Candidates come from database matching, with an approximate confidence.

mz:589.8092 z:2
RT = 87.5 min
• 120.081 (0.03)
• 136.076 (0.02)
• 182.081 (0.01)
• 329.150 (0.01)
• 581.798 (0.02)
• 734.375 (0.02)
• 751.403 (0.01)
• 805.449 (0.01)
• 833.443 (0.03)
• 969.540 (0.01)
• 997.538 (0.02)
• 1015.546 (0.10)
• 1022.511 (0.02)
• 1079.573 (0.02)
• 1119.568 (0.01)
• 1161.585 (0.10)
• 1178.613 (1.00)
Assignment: RGFFRSVFY (90%)
PTMs: none
Molecular formula: C58H79N15O12
Monoisotopic mass: 1177.6033 Da
Intensity explained: 82%
Cleavages seen: 4 of 8
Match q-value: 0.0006
Species: Homo sapiens
Precursor neutral mass: 1177.604 Da
Identified fragments:
- 120.081: F immonium
- 136.076: Y immonium
- 182.081: y1
- 329.150: y2
- 734.375: b6-NH3
- 751.403: b6
- 833.443: b7-NH3
- 969.540: a8
- 997.538: b8
- 1022.511: y8
- 1178.613: precursor

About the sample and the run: Organism: Homo sapiens. Recorded for this sample: material: primary tumor tissue (colon); clinical group: colorectal adenocarcinoma; extract: HLA class I peptides (W6/32 immunoprecipitation). Keep in mind that nobody digested this sample with a protease before measuring it. Instrument: Orbitrap Ascend.